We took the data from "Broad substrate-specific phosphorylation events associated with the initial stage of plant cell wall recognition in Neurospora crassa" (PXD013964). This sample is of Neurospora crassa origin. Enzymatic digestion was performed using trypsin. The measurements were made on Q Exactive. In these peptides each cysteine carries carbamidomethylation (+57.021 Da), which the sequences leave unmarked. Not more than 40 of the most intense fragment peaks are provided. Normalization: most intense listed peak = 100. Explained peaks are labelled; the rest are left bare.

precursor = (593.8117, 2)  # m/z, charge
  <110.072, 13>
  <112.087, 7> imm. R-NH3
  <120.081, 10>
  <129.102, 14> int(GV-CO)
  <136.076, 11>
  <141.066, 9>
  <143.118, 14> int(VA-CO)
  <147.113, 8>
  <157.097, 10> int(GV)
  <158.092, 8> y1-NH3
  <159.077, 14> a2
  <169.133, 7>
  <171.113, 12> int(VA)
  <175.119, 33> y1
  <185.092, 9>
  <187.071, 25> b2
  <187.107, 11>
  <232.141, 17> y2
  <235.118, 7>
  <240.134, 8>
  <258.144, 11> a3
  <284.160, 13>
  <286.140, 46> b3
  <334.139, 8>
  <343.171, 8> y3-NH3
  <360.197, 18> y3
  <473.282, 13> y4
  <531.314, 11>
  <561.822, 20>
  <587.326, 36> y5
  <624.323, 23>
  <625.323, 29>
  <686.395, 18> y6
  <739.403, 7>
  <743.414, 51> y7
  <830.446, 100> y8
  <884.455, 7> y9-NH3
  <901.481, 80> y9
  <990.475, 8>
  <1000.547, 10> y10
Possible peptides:
* ADVASGVNIQGR: secure
Formula: C48H83N17O18; Precursor error: -1.1 ppm; Bonds covered: 10 of 11; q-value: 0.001; Source protein: Aminopeptidase (NCU09228, Q7S394); Protein positions: 101-112; Taxon: Neurospora crassa; Precursor neutral mass: 1185.609 Da